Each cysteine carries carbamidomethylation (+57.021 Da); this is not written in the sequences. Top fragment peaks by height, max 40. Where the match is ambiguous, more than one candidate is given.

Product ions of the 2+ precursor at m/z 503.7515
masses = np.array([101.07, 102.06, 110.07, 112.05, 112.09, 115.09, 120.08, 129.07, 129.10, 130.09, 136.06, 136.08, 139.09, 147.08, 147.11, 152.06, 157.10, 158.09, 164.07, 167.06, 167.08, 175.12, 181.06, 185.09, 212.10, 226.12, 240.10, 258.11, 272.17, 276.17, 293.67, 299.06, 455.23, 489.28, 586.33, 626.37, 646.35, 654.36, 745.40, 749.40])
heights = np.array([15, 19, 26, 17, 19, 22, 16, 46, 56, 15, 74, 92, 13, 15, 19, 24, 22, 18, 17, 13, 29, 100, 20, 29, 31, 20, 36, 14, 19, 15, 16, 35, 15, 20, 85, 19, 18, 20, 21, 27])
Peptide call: EQYPNVTR
P(correct): 99%
Mods: none; Chemical formula: C43H67N13O15; From protein: Elongation factor 1-gamma (NCU03826, Q7S7R7)
Ions assigned: immonium Q 101.07; a1 102.06; immonium R-NH3 112.09; immonium Y 136.08; y1-NH3 158.09; y1 175.12; b2-H2O 240.10; b2 258.11; y2 276.17; y5++ 293.67; y4 489.28; y5 586.33; y6 749.40

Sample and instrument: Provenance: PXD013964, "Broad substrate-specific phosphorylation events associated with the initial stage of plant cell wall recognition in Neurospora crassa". Source species: Neurospora crassa. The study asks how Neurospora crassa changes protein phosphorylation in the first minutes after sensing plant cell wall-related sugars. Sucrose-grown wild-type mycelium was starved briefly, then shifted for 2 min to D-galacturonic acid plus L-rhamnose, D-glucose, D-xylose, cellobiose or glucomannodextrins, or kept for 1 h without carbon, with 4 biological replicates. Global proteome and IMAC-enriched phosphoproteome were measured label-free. Sample details: strain: FGSC 2489; genotype: wild type; medium: Vogel's salts, pre-grown on 2% sucrose; treatment: D-xylose; dose: 2 mM; time: 2 minute; extract: IMAC phosphopeptide enrichment. Digestion was done with trypsin. The measurements were made on Q Exactive.